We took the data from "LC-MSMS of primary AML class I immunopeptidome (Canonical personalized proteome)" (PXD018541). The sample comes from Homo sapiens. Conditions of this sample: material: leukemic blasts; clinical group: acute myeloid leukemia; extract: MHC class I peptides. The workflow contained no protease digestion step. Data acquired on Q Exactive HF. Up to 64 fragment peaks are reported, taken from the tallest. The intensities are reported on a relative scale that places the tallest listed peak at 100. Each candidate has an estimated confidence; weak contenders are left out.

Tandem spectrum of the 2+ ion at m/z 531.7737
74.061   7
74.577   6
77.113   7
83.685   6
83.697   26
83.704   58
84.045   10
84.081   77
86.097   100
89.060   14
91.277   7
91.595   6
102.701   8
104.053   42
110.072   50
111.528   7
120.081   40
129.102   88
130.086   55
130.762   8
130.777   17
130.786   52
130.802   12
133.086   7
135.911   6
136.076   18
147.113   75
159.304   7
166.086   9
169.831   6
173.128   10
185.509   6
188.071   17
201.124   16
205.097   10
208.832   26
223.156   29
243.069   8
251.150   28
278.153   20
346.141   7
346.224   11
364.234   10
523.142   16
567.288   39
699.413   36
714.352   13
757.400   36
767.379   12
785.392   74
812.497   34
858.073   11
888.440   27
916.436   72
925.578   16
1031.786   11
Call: [-17.0265]-QALDRFAMK, probability 0.98
Calculated mass: 1061.5328 Da | Matched intensity: 55% | Observed mass: 1061.533 Da | Order not shown by the fragments: Q1-L3, D4-R5
Peak identities:
mz,ion
147.113,y1
278.153,y2
767.379,y6
567.288,b5
714.352,b6
785.392,b7
916.436,b8
129.102,y1-H2O
130.086,y1-NH3
84.045,a1
757.400,a7
888.440,a8
84.081,imm K-NH3
86.097,imm L/I
104.053,imm M
120.081,imm F